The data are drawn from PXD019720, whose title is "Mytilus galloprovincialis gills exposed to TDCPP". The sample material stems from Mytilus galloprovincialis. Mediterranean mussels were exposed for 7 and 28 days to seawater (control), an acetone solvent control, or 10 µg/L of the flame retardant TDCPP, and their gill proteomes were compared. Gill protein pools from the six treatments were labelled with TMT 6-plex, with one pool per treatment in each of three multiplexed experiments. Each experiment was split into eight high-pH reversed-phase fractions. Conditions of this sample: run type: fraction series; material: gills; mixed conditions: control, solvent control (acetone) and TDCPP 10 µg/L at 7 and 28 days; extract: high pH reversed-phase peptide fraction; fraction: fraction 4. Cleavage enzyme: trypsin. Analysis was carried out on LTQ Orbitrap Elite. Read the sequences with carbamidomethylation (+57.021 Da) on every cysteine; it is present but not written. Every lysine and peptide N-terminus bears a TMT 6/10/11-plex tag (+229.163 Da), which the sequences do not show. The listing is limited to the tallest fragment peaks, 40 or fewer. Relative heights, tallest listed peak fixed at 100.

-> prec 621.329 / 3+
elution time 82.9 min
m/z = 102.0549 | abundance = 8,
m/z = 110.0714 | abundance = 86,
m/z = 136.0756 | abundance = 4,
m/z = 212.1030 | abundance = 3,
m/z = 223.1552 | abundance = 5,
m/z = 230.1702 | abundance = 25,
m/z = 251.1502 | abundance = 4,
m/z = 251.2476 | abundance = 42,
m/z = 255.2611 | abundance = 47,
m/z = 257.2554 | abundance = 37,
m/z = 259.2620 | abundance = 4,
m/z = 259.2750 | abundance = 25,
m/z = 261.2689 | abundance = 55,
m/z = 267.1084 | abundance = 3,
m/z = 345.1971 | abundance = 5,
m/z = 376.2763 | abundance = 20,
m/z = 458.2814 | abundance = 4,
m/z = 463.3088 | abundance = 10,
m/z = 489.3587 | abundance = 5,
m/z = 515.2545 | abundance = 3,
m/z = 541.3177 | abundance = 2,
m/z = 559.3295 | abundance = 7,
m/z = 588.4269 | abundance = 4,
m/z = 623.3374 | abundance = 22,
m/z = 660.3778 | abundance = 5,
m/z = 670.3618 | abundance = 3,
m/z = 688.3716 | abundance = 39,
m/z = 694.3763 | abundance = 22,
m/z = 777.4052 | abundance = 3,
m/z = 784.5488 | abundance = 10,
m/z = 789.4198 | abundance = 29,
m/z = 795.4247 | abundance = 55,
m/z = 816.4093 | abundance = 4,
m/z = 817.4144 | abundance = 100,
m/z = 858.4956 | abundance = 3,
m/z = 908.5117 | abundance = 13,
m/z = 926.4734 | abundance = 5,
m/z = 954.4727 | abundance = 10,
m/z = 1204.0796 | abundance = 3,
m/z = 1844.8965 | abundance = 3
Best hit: DLTEEHITACSK, 99%
Modifications: only the fixed ones | Calculated monoisotopic mass: 1860.9657 Da
Identified fragments: 817.41 b5 | 110.07 immonium H | 795.42 y5 | 688.37 b4 | 789.42 a5 | 230.17 cleaved tag | 623.34 y3 | 694.38 y4 | 376.28 y1 | 908.51 y6 | 463.31 y2 | 954.47 b6 | 102.05 immonium E | 559.33 b3 | 660.38 a4 | 926.47 a6 | 223.16 y2-H2O++ | 345.20 b1 | 458.28 b2 | 251.15 HI internal | 670.36 b4-H2O | 267.11 EH internal | 541.32 b3-H2O